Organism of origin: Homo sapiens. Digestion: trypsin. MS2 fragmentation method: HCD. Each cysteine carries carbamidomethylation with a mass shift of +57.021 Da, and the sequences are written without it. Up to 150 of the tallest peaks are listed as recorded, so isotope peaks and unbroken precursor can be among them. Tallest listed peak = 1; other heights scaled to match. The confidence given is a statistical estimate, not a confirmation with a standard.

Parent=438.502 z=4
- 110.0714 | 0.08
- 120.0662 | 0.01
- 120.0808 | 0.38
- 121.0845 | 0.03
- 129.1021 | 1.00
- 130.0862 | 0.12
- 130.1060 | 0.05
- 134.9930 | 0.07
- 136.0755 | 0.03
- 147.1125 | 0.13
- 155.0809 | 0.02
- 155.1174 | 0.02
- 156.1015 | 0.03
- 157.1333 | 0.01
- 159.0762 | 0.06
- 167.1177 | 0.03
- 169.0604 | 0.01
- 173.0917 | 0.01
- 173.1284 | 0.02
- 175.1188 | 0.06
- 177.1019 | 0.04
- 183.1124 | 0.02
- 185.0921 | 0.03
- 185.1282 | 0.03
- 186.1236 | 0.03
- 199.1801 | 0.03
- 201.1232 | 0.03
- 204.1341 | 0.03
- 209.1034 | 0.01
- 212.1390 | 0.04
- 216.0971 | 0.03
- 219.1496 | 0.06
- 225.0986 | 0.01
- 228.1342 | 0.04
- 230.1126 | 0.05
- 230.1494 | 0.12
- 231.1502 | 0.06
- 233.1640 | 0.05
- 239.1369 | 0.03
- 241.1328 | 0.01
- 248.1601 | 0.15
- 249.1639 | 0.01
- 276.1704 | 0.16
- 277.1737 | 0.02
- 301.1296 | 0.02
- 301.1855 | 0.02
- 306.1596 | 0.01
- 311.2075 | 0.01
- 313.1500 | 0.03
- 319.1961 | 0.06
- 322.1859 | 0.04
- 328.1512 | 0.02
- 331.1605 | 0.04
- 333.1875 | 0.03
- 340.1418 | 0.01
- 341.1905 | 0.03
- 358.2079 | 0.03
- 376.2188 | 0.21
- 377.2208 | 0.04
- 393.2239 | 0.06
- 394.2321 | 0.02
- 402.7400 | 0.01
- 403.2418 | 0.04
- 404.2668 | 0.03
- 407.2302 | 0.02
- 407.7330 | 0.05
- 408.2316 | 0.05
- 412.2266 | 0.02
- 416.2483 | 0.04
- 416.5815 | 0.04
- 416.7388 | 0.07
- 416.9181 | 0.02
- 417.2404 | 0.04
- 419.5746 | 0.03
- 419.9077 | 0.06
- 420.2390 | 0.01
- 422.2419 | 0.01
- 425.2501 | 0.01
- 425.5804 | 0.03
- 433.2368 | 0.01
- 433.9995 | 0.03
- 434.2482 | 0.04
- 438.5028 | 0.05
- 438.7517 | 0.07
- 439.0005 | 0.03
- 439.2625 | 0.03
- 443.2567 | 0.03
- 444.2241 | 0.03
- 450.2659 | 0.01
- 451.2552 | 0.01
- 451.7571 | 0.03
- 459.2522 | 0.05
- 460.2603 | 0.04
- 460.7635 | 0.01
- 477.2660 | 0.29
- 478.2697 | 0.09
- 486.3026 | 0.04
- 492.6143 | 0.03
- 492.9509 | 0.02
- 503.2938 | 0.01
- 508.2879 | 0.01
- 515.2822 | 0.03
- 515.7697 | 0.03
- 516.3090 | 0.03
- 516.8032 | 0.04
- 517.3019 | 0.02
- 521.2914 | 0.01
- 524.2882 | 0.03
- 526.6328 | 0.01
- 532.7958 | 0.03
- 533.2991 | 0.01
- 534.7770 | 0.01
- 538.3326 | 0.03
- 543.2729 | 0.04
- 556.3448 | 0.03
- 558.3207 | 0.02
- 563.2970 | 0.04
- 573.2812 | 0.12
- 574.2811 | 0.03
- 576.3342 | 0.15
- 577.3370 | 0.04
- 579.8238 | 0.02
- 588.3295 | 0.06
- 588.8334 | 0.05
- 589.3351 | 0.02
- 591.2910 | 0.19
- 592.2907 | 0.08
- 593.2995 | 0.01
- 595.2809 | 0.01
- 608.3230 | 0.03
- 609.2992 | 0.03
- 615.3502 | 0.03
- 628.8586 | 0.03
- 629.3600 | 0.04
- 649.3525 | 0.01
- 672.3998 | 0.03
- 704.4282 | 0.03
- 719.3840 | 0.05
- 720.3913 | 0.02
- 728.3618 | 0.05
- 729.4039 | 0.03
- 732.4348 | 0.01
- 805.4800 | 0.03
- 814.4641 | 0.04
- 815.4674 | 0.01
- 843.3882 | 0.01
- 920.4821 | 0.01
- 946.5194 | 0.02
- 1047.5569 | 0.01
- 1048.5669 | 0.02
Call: [Gln->pyro-Glu]-QGFKFKLNTKVTGATK
Posterior probability: 99%
Intensity explained: 72%
Bond coverage: 13 of 15
Source protein: Dihydrolipoyl dehydrogenase, mitochondrial (DLD, P09622)
Residues: 268-283
Precursor neutral mass: 1749.979 Da
Residues the ladder does not order: Q1-G2, F3-K4
Fragment assignments: 147.1125 y1, 248.1601 y2, 319.1961 y3, 376.2188 y4, 477.2660 y5, 239.1369 y5^2+, 576.3342 y6, 704.4282 y7, 805.4800 y8, 403.2418 y8^2+, 516.8032 y10^2+, 169.0604 b2, 444.2241 b4, 591.2910 b5, 719.3840 b6, 416.7388 b7^2+, 946.5194 b8, 1047.5569 b9, 524.2882 b9^2+, 588.3295 b10^2+, 425.5804 b11^3+, 129.1021 y1-H2O, 130.0862 y1-NH3, 230.1494 y2-H2O, 301.1855 y3-H2O, 358.2079 y4-H2O, 459.2522 y5-H2O, 558.3207 y6-H2O, 394.2321 y8-H2O^2+, 451.2552 y9-H2O^2+, 508.2879 y10-NH3^2+, 573.2812 b5-H2O, 814.4641 b7-H2O, 407.7330 b7-H2O^2+, 515.2822 b9-H2O^2+, 515.7697 b9-NH3^2+, 579.8238 b10-NH3^2+, 628.8586 b11-H2O^2+, 563.2970 a5, 433.9995 prec-H2O^4+, 434.2482 prec-NH3^4+, 438.5028 prec^4+, 155.0809 int. AT-H2O, 159.0762 int. TG, 173.0917 int. AT, 173.1284 int. VT-CO, 183.1124 int. VT-H2O, 201.1232 int. VT, 216.0971 int. NT, 228.1342 int. LN, 230.1126 int. TGA, 276.1704 int. FK, 331.1605 int. TGAT, 404.2668 int. KFK, 503.2938 int. FKLN, 120.0808 imm F, 121.0845 imm F isotope, 130.1060 y1-H2O isotope, 249.1639 y2 isotope, 277.1737 int. FK isotope, 377.2208 y4 isotope, 408.2316 b7-H2O^2+ isotope, 417.2404 b7^2+ isotope, 438.7517 prec^4+ isotope, 439.0005 prec^4+ 2nd isotope, 478.2697 y5 isotope, 517.3019 y10^2+ isotope, 574.2811 b5-H2O isotope, 577.3370 y6 isotope, 588.8334 b10^2+ isotope, 589.3351 b10^2+ 2nd isotope, 592.2907 b5 isotope, 593.2995 b5 2nd isotope, 629.3600 b11-H2O^2+ isotope, 720.3913 b6 isotope, 815.4674 b7-H2O isotope, 1048.5669 b9 isotope